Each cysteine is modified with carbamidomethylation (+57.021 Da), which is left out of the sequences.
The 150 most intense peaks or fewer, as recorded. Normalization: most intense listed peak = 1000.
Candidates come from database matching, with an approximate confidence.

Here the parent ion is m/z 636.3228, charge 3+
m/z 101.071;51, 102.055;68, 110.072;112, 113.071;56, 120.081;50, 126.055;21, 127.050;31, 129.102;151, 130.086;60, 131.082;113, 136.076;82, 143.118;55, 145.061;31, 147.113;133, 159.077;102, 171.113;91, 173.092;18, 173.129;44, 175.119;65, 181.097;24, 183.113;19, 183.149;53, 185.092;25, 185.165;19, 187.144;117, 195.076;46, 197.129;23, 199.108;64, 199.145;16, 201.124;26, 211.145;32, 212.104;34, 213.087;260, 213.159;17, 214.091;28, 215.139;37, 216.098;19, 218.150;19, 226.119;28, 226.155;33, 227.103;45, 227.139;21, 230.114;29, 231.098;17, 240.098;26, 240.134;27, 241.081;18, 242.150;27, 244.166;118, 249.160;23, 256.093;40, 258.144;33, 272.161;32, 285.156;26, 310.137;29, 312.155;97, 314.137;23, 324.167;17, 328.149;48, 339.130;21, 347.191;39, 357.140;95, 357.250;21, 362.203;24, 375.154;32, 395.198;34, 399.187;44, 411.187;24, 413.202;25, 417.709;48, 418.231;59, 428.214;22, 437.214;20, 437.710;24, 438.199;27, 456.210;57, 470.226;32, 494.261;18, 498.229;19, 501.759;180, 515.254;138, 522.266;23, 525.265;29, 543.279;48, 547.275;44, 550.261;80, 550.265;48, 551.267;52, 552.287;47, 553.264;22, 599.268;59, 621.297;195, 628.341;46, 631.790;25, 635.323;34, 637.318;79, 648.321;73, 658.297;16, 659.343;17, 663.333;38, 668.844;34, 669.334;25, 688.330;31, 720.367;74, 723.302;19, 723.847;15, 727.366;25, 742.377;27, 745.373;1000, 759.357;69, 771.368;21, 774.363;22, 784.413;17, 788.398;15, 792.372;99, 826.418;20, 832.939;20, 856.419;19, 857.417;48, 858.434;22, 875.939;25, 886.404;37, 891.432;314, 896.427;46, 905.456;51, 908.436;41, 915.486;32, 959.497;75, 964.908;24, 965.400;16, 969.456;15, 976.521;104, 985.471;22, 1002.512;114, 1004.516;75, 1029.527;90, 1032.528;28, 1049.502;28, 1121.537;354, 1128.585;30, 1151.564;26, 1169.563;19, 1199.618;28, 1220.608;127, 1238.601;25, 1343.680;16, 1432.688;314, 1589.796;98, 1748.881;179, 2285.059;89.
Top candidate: GTPESVHAVNGLPTEAAEK
Confidence: confident, 99%
Also possible: nothing close
Modifications: none; Backbone bonds with an ion: 14 of 18; Protein: leucine--tRNA ligase (Tb11.02.1210, Q386D9); Species: Trypanosoma brucei; Stretches of unproven order: G1-T2, E4-V6, A17-E18
Labelled peaks: 102.055 = imm. E | 110.072 = imm. H | 129.102 = y1-H2O | 130.086 = y1-NH3 | 131.082 = a2 | 147.113 = y1 | 159.077 = b2 | 258.144 = y2-H2O | 285.156 = internal AVN | 310.137 = internal TPE-H2O | 314.137 = internal PES | 324.167 = internal SVH | 328.149 = internal TPE | 347.191 = y3 | 399.187 = internal PTEA | 413.202 = internal PESV | 418.231 = y4 | 470.226 = internal PTEAA | 515.254 = y10(2+) | 525.265 = b11(2+) | 547.275 = y5 | 550.261 = internal PESVH | 551.267 = internal PESVH 13C | 553.264 = b6-H2O | 599.268 = internal PTEAAE | 621.297 = internal PESVHA | 648.321 = y6 | 668.844 = y13(2+) | 727.366 = y7-H2O | 745.373 = y7 | 826.418 = y16(2+) | 915.486 = y9 | 1029.527 = y10 | 1049.502 = b11 | 1128.585 = y11 | 1199.618 = y12 | 1343.680 = b14-NH3 | 1748.881 = y17

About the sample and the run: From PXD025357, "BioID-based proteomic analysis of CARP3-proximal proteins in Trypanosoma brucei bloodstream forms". The sample under study is from Trypanosoma brucei. Recorded for this sample: material: cells; time: bloodstream form. Enzymatic digestion was performed using trypsin. Analysis was carried out on Q Exactive. Fragment peaks have been charge-reduced to 1+ wherever their charge could be determined.